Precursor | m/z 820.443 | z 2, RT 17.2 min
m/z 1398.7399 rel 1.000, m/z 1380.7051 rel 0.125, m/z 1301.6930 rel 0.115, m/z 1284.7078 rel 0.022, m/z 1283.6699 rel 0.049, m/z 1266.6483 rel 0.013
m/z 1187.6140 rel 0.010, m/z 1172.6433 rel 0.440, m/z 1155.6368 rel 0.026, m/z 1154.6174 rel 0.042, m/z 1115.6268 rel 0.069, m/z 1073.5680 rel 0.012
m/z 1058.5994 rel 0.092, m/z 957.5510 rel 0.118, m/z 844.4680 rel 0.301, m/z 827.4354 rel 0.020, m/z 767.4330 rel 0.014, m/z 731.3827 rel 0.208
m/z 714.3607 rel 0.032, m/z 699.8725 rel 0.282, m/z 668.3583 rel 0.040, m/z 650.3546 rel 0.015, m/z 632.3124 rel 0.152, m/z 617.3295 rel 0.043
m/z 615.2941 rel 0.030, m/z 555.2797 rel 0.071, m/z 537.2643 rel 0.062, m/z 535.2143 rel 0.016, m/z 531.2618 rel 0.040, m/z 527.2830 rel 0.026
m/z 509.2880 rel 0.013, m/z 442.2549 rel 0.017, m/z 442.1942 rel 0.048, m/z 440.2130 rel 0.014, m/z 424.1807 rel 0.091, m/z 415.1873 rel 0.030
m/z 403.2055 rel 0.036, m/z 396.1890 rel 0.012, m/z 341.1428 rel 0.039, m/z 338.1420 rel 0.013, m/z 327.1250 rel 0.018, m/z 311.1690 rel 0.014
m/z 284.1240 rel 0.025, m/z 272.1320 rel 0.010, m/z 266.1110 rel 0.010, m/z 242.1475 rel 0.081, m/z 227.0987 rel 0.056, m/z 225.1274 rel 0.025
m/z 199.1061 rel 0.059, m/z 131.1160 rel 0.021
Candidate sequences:
1. IQPEGGTIIVTQNRN (99%)
Formula: C69H118N22O24
Calculated mass: 1638.8689 Da
Cleavages seen: 11 of 14
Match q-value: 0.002
From protein: SLAM family member 7 (SLAMF7, Q9NQ25)
Protein positions: 63-77
Precursor neutral mass: 1638.871 Da
Order not fixed by the main ion series: I1-Q2, N13-N15
Peak assignments:
m/z 1398.7399 rel 1.000 assignment y13, m/z 1380.7051 rel 0.125 assignment ?, m/z 1301.6930 rel 0.115 assignment y12, m/z 1284.7078 rel 0.022 assignment ?, m/z 1283.6699 rel 0.049 assignment y12-H2O, m/z 1266.6483 rel 0.013 assignment ?
m/z 1187.6140 rel 0.010 assignment ?, m/z 1172.6433 rel 0.440 assignment y11, m/z 1155.6368 rel 0.026 assignment ?, m/z 1154.6174 rel 0.042 assignment ?, m/z 1115.6268 rel 0.069 assignment y10, m/z 1073.5680 rel 0.012 assignment ?
m/z 1058.5994 rel 0.092 assignment y9, m/z 957.5510 rel 0.118 assignment y8, m/z 844.4680 rel 0.301 assignment y7, m/z 827.4354 rel 0.020 assignment y7-NH3, m/z 767.4330 rel 0.014 assignment ?, m/z 731.3827 rel 0.208 assignment y6
m/z 714.3607 rel 0.032 assignment y6-NH3, m/z 699.8725 rel 0.282 assignment y13++, m/z 668.3583 rel 0.040 assignment ?, m/z 650.3546 rel 0.015 assignment ?, m/z 632.3124 rel 0.152 assignment y5, m/z 617.3295 rel 0.043 assignment ?
m/z 615.2941 rel 0.030 assignment ?, m/z 555.2797 rel 0.071 assignment int. PEGGTI, m/z 537.2643 rel 0.062 assignment ?, m/z 535.2143 rel 0.016 assignment ?, m/z 531.2618 rel 0.040 assignment y4, m/z 527.2830 rel 0.026 assignment ?
m/z 509.2880 rel 0.013 assignment ?, m/z 442.2549 rel 0.017 assignment ?, m/z 442.1942 rel 0.048 assignment int. PEGGT, m/z 440.2130 rel 0.014 assignment ?, m/z 424.1807 rel 0.091 assignment ?, m/z 415.1873 rel 0.030 assignment ?
m/z 403.2055 rel 0.036 assignment y3, m/z 396.1890 rel 0.012 assignment ?, m/z 341.1428 rel 0.039 assignment ?, m/z 338.1420 rel 0.013 assignment ?, m/z 327.1250 rel 0.018 assignment ?, m/z 311.1690 rel 0.014 assignment ?
m/z 284.1240 rel 0.025 assignment int. PEG, m/z 272.1320 rel 0.010 assignment ?, m/z 266.1110 rel 0.010 assignment ?, m/z 242.1475 rel 0.081 assignment b2, m/z 227.0987 rel 0.056 assignment ?, m/z 225.1274 rel 0.025 assignment b2-NH3
m/z 199.1061 rel 0.059 assignment ?, m/z 131.1160 rel 0.021 assignment ?

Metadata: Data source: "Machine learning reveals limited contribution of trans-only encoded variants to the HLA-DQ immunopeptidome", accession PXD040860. The sample was taken from Homo sapiens. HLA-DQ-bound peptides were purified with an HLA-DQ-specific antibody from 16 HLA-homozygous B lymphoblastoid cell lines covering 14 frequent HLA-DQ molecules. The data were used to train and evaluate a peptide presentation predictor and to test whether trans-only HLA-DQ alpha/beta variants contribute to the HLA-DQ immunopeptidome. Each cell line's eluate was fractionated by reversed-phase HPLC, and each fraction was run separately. Conditions of this sample: run type: fraction series; strain: IHW09043; material: HLA-homozygous B lymphoblastoid cells; medium: RPMI with 15% fetal bovine serum and sodium pyruvate; extract: HLA-DQ-bound peptides (SPVL3 antibody affinity eluate); fraction: RP-HPLC fraction 18. No protease step here; the peptides were measured undigested. The spectra were recorded on TripleTOF 5600.